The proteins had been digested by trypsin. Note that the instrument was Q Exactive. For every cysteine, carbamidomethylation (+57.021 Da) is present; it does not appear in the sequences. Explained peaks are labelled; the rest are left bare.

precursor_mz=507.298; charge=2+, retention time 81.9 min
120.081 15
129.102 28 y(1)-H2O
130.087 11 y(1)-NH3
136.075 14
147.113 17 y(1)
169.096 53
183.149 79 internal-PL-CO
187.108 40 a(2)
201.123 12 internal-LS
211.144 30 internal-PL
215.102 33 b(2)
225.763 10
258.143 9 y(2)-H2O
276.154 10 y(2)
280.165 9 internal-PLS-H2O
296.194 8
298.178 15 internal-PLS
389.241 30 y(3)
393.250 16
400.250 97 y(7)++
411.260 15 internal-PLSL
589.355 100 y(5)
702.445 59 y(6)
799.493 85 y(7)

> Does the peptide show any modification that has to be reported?
The answer is no.

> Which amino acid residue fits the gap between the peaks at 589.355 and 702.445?
Observed difference: 113.090. Matching residue: leucine or isoleucine (L/I). Residue mass: 113.084.

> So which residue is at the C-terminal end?
It is lysine (K).

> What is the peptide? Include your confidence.
1. VDPLSLLEK, 0.99

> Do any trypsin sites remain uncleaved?
None were missed.